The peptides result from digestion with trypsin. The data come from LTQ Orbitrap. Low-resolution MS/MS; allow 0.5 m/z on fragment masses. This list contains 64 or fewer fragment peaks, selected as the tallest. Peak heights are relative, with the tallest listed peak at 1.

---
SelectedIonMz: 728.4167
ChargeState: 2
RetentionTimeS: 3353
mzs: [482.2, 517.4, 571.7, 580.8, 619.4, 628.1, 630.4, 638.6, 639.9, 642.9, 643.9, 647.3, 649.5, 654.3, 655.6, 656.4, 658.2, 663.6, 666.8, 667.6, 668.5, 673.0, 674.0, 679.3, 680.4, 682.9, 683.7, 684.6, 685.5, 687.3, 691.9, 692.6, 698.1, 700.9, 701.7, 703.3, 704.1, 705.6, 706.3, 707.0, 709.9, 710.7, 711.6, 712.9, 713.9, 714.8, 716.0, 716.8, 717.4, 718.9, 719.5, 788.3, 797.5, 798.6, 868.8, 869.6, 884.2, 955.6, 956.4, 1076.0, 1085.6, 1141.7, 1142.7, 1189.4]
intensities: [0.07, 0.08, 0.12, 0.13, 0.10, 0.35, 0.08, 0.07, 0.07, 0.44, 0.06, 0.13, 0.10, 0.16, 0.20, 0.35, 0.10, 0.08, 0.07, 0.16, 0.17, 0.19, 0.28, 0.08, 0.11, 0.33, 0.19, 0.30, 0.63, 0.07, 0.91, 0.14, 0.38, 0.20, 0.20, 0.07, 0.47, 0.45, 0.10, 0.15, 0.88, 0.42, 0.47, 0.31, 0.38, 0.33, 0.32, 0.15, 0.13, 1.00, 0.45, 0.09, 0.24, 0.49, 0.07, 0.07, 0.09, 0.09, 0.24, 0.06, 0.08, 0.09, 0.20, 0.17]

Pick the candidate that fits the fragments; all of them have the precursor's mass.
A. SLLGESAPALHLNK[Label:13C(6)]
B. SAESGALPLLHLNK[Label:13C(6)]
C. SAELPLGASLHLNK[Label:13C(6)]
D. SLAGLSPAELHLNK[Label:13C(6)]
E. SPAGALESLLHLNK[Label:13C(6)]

SLLGESAPALHLNK[Label:13C(6)], listed as A.

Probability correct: 0.99
Explained peaks:
517.4: y4
798.6: y7
869.6: y8
956.4: y9
1085.6: y10
1142.7: y11
658.2: b7
482.2: b5-H2O
719.5: prec-H2O^2